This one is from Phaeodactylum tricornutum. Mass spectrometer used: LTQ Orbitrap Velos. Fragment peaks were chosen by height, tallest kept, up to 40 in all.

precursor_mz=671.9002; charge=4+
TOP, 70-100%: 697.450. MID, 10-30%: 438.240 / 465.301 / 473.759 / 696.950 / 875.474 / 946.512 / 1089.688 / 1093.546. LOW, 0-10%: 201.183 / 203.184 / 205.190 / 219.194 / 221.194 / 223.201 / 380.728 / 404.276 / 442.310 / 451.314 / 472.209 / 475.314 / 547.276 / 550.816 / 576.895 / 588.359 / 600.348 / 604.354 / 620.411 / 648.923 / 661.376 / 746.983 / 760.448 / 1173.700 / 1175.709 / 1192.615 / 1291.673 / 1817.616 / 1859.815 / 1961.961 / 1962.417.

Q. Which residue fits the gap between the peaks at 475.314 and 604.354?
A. It works out to 129.040, which fits glutamate (E) (residue mass 129.043).

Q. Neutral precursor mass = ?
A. 2683.572 Da; that is (m/z − 1.00728) times 4.

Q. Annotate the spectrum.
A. 451.314: y1, 442.310: y2++, 576.895: y5++, 620.411: y6++, 648.923: y7++, 697.450: y8++, 465.301: y8+++, 746.983: y9++, 404.276: b1, 475.314: b2, 604.354: b3, 661.376: b4, 760.448: b5, 875.474: b6, 946.512: b7, 1093.546: b8, 1192.615: b9, 1291.673: b10

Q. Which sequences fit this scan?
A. {"[+304.2054]-VAEGVDAM[+15.9949]VVPGSGLVK[+304.2054]K[+304.2054]": "99%"}

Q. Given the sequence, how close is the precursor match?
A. m/z calculated: 671.9000. Resulting error: +0.2 ppm.

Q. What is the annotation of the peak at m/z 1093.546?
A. Assignment for m/z 1093.546: b8, i.e. the first 8 residues (VAEGVDAM), charge 1+.

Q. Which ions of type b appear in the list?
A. b1, b2, b3, b4, b5, b6, b7, b8, b9 and b10.

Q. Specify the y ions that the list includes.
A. y1, y2, y5, y6, y7, y8 and y9.